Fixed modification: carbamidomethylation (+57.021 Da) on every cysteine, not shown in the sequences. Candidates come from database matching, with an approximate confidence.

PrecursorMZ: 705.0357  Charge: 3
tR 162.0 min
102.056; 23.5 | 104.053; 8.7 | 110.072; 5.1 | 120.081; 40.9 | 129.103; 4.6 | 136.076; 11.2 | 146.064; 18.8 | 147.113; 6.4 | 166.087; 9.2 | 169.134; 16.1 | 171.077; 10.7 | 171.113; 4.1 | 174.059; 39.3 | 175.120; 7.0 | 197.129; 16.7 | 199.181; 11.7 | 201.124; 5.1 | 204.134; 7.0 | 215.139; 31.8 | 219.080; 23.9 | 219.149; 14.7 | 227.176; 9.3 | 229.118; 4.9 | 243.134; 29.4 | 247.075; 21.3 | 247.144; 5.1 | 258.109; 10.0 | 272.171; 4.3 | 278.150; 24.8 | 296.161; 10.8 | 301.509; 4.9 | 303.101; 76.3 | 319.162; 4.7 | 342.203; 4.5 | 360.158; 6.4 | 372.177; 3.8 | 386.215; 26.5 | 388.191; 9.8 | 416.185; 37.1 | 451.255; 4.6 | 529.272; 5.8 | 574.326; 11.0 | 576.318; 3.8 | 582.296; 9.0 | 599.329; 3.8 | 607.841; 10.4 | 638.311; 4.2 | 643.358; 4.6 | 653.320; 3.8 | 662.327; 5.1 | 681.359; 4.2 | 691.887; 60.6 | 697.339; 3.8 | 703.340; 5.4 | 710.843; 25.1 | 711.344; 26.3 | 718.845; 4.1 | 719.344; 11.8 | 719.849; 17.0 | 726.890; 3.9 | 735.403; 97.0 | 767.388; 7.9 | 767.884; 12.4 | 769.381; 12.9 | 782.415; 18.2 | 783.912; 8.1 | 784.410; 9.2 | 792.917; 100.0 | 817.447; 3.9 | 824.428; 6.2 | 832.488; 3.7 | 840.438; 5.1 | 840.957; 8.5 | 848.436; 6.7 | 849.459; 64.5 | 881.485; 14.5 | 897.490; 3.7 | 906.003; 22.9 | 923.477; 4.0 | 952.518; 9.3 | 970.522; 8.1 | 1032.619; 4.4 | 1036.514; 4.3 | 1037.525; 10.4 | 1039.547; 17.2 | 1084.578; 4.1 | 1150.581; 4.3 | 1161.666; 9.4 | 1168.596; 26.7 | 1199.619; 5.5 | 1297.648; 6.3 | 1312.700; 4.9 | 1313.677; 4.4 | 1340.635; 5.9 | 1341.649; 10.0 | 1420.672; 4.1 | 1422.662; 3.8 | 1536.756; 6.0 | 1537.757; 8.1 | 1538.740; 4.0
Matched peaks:
175.120: y1
272.171: y2
386.215: y3
848.436: y7
607.841: y10^2+
643.358: y11^2+
691.887: y12^2+
735.403: y13^2+
792.917: y14^2+
849.459: y15^2+
906.003: y16^2+
970.522: y17^2+
174.059: b1
303.101: b2
416.185: b3
529.272: b4
599.329: y10-17^2+
726.890: y13-17^2+
783.912: y14-18^2+
784.410: y14-17^2+
897.490: y16-17^2+
146.064: a1
388.191: a3
199.181: internal-LL-28
201.124: internal-LD-28
215.139: internal-EL-28
227.176: internal-LL
229.118: internal-LD
243.134: internal-EL
342.203: internal-LLD
102.056: E immonium
104.053: M immonium
110.072: H immonium
Possible peptides: {"[Acetyl]-MELLDSPAPLRPLHDNPR": "99%"}
Mods: acetylation on the N-terminus
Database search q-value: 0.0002
Organism: Gallus gallus

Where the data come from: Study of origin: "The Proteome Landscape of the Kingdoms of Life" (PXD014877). Sample details: organism: Gallus gallus; fraction: high-pH fraction 7. Digestion was done with trypsin. Acquisition: HCD on Q Exactive.